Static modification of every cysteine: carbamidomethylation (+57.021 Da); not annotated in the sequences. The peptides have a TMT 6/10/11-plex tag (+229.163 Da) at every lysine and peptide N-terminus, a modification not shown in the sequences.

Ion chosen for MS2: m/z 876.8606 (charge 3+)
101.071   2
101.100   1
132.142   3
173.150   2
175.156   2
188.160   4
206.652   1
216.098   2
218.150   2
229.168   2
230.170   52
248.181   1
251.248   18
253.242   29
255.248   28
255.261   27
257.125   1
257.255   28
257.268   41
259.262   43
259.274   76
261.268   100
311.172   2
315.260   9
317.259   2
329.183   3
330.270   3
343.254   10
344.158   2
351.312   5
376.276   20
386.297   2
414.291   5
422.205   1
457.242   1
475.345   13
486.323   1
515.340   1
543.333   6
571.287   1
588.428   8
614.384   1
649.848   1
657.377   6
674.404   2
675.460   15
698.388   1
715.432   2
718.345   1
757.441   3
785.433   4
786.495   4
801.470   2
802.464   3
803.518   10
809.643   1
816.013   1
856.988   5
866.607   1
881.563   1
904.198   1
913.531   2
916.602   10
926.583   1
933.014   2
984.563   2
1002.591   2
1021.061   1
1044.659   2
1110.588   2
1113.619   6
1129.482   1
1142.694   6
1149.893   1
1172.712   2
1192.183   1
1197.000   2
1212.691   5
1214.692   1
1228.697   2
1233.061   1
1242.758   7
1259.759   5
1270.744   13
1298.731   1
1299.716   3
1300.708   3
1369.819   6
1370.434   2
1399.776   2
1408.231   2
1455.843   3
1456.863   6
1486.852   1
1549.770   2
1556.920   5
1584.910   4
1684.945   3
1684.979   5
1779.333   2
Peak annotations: Imm-Q 101.071, cleaved tag 230.170, int LQS-18 311.172, a1 315.260, int LQS 329.183, b1 343.254, int SQQ 344.158, y1 376.276, a2 386.297, b2 414.291, int SQQL 457.242, y2 475.345, a3 515.340, b3 543.333, y3 588.428, int QKQ 614.384, b4 657.377, y4 675.460, a5 757.441, b5 785.433, y5-17 786.495, y5 803.518, b11(2+) 856.988, b12(2+) 913.531, y6 916.602, y7 1044.659, b6 1142.694, y8 1172.712, a7 1242.758, y9 1259.759, b7 1270.744, b8 1369.819, b9 1456.863, a10 1556.920, b10 1584.910
Best match: LAENQKQVSQQLQSLVK
Match probability: 99%
Error: +0.8 ppm; Share of listed intensity explained: 33%; Source protein: Vitellogenin (MGAL_10B083961, A0A8B6F3S5); Location: 1368-1384; Species: Mytilus galloprovincialis; Observed mass: 2627.560 Da

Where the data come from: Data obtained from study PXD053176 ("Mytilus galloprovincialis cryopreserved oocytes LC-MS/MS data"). The sample under study is from Mytilus galloprovincialis. Conditions of this sample: material: oocytes; multiplexed conditions: seawater control, DMSO 1.5 M, ethylene glycol 1.5 M, each cryoprotectant with flash freezing or monitored slow freezing; fraction: 7. The proteins were cleaved with trypsin. The mass spectrometer used for acquisition was LTQ Orbitrap Elite.